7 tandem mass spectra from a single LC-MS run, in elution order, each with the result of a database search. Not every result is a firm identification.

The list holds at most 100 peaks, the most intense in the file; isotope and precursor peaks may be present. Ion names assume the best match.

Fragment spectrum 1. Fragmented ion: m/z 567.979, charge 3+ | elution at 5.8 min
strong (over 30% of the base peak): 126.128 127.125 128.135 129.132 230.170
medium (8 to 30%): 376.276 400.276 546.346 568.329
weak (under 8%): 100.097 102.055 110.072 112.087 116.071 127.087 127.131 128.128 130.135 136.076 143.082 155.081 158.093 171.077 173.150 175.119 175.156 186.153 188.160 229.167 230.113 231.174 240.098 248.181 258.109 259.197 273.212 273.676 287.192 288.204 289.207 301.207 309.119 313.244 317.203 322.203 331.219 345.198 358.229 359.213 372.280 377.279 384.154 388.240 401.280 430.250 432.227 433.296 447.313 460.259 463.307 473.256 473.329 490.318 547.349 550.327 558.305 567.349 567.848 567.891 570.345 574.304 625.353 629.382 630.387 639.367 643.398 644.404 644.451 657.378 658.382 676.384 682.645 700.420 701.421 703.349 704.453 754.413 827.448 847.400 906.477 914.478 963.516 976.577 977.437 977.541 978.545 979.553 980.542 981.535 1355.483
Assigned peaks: none
What it could be: no confident match

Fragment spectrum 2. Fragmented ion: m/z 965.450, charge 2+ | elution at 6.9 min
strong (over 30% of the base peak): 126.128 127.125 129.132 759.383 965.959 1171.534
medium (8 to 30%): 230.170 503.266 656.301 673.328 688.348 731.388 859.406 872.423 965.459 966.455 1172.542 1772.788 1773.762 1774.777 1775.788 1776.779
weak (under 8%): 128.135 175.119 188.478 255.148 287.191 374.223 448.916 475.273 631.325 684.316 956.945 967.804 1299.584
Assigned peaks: none
What it could be: not identified

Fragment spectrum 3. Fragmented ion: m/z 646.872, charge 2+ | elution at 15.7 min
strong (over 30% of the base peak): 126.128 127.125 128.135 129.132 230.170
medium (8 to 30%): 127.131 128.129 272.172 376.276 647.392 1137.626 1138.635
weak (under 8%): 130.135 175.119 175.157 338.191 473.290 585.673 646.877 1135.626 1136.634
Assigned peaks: none
What it could be: no confident match

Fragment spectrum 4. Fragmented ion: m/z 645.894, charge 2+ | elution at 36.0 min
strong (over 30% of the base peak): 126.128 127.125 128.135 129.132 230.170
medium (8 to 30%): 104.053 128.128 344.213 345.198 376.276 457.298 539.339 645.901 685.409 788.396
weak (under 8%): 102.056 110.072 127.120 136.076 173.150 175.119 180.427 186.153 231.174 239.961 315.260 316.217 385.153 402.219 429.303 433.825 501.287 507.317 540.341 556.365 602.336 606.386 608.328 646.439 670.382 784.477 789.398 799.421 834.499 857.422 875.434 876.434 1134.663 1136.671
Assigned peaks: 102.06 imm. E, 104.05 imm. M, 126.13 tag reporter, 127.12 tag reporter, 127.13 tag reporter, 128.13 tag reporter, 128.14 tag reporter, 129.13 tag reporter, 230.17 intact tag, 231.17 intact tag isotope, 316.22 a(1), 344.21 b(1), 376.28 y(1), 429.30 a(2), 457.30 b(2), 507.32 y(2), 539.34 b(3)-NH3, 540.34 b(3)-NH3 isotope, 556.37 b(3), 606.39 y(3), 645.90 precursor++, 685.41 b(4), 784.48 b(5), 834.50 y(5)
What it could be:
1) (tmt)-NIVEVMK(tmt) 85%
Matched intensity: 83%
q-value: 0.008

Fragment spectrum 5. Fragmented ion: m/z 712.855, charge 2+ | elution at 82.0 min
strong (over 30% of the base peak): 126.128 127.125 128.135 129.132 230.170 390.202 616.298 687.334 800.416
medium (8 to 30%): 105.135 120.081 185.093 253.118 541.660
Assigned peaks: 126.13 tag reporter, 127.13 tag reporter, 128.14 tag reporter, 129.13 tag reporter, 230.17 intact tag, 390.20 b(1)
What it could be:
1) (tmt)-C(cam)DSVTRSSQR 45%

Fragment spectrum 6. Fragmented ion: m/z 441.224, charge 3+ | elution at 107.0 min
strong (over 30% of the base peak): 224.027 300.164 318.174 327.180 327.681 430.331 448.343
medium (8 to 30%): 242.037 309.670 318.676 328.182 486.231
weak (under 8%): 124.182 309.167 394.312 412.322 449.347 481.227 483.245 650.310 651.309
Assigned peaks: 300.16 y(5)++, 481.23 b(9)++
What it could be:
1) (ac)-AQSISGHTHVSR 35%

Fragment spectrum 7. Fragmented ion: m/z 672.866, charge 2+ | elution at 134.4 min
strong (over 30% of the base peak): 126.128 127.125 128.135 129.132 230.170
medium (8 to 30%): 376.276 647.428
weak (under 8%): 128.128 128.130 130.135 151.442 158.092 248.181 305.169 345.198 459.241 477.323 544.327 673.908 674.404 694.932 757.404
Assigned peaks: none
What it could be: no reliable match

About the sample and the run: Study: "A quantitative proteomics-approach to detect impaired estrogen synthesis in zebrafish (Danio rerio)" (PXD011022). The origin of the sample is Danio rerio. Sample details: material: testis; time: 21 days exposure. Protein cleavage by trypsin. The measurements were made on Q Exactive.